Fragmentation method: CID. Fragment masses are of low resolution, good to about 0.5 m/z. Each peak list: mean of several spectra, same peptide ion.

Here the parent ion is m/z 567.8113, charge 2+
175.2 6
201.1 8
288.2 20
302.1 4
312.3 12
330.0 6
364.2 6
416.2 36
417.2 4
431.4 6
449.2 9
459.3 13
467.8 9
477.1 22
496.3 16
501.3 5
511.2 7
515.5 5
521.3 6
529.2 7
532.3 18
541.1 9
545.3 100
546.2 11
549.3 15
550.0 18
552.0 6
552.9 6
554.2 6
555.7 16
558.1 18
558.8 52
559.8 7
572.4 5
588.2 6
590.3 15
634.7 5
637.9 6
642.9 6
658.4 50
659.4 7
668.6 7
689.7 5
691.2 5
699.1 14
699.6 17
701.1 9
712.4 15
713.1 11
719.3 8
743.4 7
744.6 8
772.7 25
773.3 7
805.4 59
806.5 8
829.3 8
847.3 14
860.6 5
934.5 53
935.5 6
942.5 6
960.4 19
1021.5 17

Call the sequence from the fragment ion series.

Converting the precursor at m/z 567.8113 (2+) to neutral mass gives 1133.608 Da.

y series (read from the C-terminus; start 19.018, water plus a proton):
y1 175.2: +156.2 = R
y2 288.2: +113.0 = L/I
y3 416.2: +128.0 = K/Q
y4 545.3: +129.1 = E
y5 658.4: +113.1 = L/I
y6 805.4: +147.0 = F
y7 934.5: +129.1 = E
y8 1021.5: +87.0 = S
Last y ion to MH+: 113.1 = L/I

b series, read from the N-terminus, beginning at a proton (1.007):
b2 201.1: +200.1 = a gap (could be A + E, or C + P, or L/I + S, or T + V, in either order)
b4 477.1: +276.0 = a gap (could be E + F, or E + M(+15.99), or L/I + Y, in either order)
b5 590.3: +113.2 = L/I
b6 719.3: +129.0 = E
b7 847.3: +128.0 = K/Q
b8 960.4: +113.1 = L/I
MH+ - H2O - last b ion: 156.2 = R

ISEFLEQLR is the matched peptide, and its calculated mass is 1133.608 Da. The mass differences alone cannot distinguish L from I or K from Q.

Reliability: 0.99
Fragment matches:
  175.2 y1
  201.1 b2
  288.2 y2
  302.1 a3
  416.2 y3
  417.2 y3 isotope
  449.2 a4
  467.8 y7++
  477.1 b4
  511.2 y8++
  545.3 y4
  546.2 y4 isotope
  558.8 precursor-H2O++
  572.4 b5-H2O
  590.3 b5
  658.4 y5
  659.4 y5 isotope
  719.3 b6
  805.4 y6
  806.5 y6 isotope
  829.3 b7-H2O
  847.3 b7
  934.5 y7
  935.5 y7 isotope
  942.5 b8-H2O
  960.4 b8
  1021.5 y8